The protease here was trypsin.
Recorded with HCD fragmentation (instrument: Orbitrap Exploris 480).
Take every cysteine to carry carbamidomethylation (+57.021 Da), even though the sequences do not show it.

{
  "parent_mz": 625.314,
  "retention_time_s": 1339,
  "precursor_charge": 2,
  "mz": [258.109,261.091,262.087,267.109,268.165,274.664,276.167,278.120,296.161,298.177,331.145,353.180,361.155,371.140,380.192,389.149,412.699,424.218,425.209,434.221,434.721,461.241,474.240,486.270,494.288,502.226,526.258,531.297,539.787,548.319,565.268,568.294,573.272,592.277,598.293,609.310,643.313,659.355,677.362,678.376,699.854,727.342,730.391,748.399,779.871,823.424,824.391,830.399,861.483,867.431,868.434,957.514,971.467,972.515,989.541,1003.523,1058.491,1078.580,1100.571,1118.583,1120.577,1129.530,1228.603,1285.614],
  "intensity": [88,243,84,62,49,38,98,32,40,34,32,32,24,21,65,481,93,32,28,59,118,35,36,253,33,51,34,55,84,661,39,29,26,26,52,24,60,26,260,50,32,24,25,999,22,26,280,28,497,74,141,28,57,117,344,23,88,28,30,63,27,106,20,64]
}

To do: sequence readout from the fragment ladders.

Since the precursor at m/z 625.314 has charge 2+, its neutral mass is 1248.613 Da.

y ladder from the C-terminus, baseline water + proton = 19.018:
y? 548.319: +529.301 = residues not identified by this step
y? 677.362: +129.043 = E
y? 748.399: +71.037 = A
y? 861.483: +113.084 = L/I
y? 989.541: +128.058 = Q
y? 1118.583: +129.042 = E
Final y -> MH+: 131.04 = M

b ladder, read from the N-terminal end, beginning with a proton (1.007):
b2 261.091: +260.084 = possibly E + M (order not shown)
b3 389.149: +128.058 = Q
b5 573.272: +184.123 = possibly A + L/I (order not shown)

That gives MEQLAE<529.301>; these steps do not settle the rest. Mass does not tell L from I, so L stands for either.

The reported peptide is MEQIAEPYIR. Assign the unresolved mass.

529.301 Da is PYIR, whose residues add up to 529.301.
Whole peptide: calculated 1248.617 Da, measured 1248.613.

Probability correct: 99%
Peak assignments: {"internal EQ": 258.109, "b2": 261.091, "a3": 361.155, "b3-H2O": 371.140, "b3": 389.149, "y8-H2O 2+": 486.270, "y4-NH3": 531.297, "y4": 548.319, "b5": 573.272, "y5-H2O": 659.355, "y5": 677.362, "y6-H2O": 730.391, "y6": 748.399, "y7": 861.483, "y8-NH3": 972.515, "y8": 989.541, "b9-NH3": 1058.491, "y9-H2O": 1100.571, "y9": 1118.583}